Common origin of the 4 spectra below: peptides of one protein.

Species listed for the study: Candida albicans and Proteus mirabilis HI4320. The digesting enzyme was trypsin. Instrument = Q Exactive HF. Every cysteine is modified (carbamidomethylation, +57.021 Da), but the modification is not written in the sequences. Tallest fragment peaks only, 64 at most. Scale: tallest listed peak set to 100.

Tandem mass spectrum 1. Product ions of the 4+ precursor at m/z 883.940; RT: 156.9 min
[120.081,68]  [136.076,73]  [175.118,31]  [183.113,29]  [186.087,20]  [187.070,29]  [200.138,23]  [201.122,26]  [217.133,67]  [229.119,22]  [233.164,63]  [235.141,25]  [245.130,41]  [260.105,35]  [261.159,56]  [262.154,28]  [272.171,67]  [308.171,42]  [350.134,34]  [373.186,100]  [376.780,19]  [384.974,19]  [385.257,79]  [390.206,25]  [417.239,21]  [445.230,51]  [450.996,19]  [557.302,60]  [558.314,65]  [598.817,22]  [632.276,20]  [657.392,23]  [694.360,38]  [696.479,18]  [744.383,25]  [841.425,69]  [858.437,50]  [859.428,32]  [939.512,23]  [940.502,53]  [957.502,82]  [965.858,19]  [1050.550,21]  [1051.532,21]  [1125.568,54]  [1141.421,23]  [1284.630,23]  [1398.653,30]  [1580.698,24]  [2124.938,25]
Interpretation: GLHHIWNVPFQMQVGEYVNSAGQVFHGDIPR
Estimated confidence: 99%
What each peak is: y1 (175.118) | y2 (272.171) | y3 (385.257) | y5 (557.302) | y6 (694.360) | y7 (841.425) | y8 (940.502) | y10 (1125.568) | y11(2+) (598.817) | y23(3+) (859.428) | b3 (308.171) | b4 (445.230) | b5 (558.314) | b6 (744.383) | b7 (858.437) | b8 (957.502) | y9-H2O (1050.550) | y9-NH3 (1051.532) | GQ internal (186.087) | GE internal (187.070) | DI-CO internal (201.122) | PF-CO internal (217.133) | DI internal (229.119) | PF internal (245.130) | QM internal (260.105) | GEY internal (350.134) | PFQ internal (373.186) | immonium F (120.081) | immonium Y (136.076)

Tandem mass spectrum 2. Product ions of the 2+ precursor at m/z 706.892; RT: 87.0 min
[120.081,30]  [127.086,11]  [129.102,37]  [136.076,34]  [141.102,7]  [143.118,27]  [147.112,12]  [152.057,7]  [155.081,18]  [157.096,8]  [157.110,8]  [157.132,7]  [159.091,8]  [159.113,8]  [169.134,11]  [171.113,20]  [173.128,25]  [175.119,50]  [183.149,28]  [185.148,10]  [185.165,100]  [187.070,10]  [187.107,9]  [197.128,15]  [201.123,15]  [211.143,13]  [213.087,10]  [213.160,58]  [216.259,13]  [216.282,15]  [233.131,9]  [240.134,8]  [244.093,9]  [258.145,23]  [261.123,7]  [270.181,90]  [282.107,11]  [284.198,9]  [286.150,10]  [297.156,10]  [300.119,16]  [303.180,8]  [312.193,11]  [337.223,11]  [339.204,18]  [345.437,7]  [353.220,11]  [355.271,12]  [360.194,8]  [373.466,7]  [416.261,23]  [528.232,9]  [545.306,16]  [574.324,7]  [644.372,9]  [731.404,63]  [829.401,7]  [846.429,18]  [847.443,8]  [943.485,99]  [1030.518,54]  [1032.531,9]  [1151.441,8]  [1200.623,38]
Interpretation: VLGLSPDSVEIQR
Estimated confidence: 99%
What each peak is: y1 (175.119) | y2 (303.180) | y3 (416.261) | y4 (545.306) | y5 (644.372) | y6 (731.404) | y7 (846.429) | y8 (943.485) | y9 (1030.518) | y11 (1200.623) | b2 (213.160) | b3 (270.181) | y1-H2O (157.110) | y2-NH3 (286.150) | y7-NH3 (829.401) | a2 (185.165) | LG-CO internal (143.118) | SV-CO internal (159.113) | LG internal (171.113) | LS-CO internal (173.128) | SV internal (187.107) | LS internal (201.123) | PD internal (213.087) | GLS-H2O internal (240.134) | GLS internal (258.145) | SPD-H2O internal (282.107) | LGL internal (284.198) | SPD internal (300.119) | PDSVE internal (528.232)

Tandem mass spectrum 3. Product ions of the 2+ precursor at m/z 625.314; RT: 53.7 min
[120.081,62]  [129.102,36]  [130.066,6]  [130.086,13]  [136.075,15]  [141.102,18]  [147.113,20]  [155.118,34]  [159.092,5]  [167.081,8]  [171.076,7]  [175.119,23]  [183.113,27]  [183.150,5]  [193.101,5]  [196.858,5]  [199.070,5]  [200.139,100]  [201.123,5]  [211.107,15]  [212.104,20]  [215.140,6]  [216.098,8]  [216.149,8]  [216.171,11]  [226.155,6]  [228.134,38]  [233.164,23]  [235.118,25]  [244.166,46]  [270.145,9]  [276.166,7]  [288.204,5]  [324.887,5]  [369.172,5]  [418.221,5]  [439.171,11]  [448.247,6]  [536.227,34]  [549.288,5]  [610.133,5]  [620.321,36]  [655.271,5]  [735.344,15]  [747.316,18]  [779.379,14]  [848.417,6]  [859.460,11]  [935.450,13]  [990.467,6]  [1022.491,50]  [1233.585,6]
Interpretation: NISSLDACITR
Estimated confidence: 99%
What each peak is: y1 (175.119) | y2 (276.166) | y4 (549.288) | y5 (620.321) | y6 (735.344) | y7 (848.417) | y8 (935.450) | y9 (1022.491) | b2 (228.134) | b2-NH3 (211.107) | a2 (200.139)

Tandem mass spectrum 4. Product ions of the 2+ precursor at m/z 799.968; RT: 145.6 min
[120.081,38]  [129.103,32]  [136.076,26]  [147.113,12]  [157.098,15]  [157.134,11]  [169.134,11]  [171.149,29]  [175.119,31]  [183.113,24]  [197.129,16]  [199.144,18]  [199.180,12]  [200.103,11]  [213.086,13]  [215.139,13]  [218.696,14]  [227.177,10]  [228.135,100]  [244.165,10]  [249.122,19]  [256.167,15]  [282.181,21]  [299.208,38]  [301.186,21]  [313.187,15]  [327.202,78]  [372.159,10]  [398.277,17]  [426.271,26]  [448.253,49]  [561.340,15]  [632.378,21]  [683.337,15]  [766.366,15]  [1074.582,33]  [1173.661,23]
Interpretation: AGVVVVGSGIQAIFGPK
Estimated confidence: 99%
What each peak is: y1 (147.113) | y2 (244.165) | y3 (301.186) | y4 (448.253) | y5 (561.340) | y6 (632.378) | y11 (1074.582) | y12 (1173.661) | b3 (228.135) | b4 (327.202) | b5 (426.271) | y1-H2O (129.103) | a4 (299.208) | a5 (398.277) | GV internal (157.098) | VV-CO internal (171.149) | VV internal (199.144) | QA internal (200.103) | GVV internal (256.167) | IQA internal (313.187) | immonium F (120.081)

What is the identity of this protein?
PTS system glucose-specific EIICB component (ptsG, B4F2E0, Proteus mirabilis).

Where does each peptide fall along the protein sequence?
VLGLSPDSVEIQR (100-112), GLHHIWNVPFQMQVGEYVNSAGQVFHGDIPR (209-239), NISSLDACITR (414-424), AGVVVVGSGIQAIFGPK (446-462).

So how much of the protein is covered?
The sequence coverage is 72 of 482 residues, equal to 15%.